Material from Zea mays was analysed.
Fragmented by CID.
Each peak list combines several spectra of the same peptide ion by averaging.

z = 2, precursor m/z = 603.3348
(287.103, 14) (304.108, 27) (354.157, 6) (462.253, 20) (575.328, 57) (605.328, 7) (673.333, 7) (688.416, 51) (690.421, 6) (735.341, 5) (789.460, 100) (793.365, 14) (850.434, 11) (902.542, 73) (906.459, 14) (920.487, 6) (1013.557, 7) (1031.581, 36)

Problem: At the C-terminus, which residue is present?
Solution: That is lysine (K).

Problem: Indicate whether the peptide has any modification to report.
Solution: No modifications to list.

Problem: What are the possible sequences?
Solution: SSELTLLESVK [99%]

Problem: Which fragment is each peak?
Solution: 789.460 is y7, 902.542 is y8, 575.328 is y5, 688.416 is y6, 1031.581 is y9, 304.108 is b3, 462.253 is y4, 1013.557 is y9-H2O